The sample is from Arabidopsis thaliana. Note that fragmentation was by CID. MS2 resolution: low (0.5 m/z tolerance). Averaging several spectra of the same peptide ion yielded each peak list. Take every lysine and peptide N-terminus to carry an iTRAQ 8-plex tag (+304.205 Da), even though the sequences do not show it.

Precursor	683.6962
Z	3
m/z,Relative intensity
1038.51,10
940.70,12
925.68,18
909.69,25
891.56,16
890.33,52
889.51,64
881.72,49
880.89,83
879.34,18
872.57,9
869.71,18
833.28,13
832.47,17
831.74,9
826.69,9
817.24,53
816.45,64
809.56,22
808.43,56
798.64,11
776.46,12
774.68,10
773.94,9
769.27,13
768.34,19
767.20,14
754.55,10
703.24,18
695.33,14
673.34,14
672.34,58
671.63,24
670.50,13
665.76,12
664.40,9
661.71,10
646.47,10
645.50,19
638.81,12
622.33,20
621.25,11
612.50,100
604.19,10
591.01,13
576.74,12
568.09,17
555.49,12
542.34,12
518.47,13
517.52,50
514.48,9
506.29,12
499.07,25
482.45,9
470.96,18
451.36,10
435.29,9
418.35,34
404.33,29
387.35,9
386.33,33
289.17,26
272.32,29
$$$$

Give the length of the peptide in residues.
The peptide is 16 residues long.

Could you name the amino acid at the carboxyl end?
R, that is, arginine.

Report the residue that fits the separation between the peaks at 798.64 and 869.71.
The gap amounts to 71.07; the matching residue is alanine (A) at residue mass 71.04.

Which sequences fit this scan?
VLPALAAAM(+15.99)DDFQNPR
Probability correct: 99%

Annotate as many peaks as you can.
889.51 b14^2, 517.52 b2, 386.33 y3, 272.32 y2, 404.33 b1, 869.71 b6, 832.47 b13^2, 767.20 y14^2, 518.47 b2 13C, 591.01 y10^2, 555.49 y9^2, 776.46 y6, 940.70 b7, 798.64 b5, 1038.51 y8, 387.35 y3 13C, 514.48 y4

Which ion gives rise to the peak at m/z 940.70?
The ion observed at m/z 940.70 is b7. It represents the first 7 residues (VLPALAA), charge 1+.

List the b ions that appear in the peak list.
b1, b2, b5, b6, b7, b13 and b14.

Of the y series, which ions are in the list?
y2, y3, y4, y6, y8, y9, y10 and y14.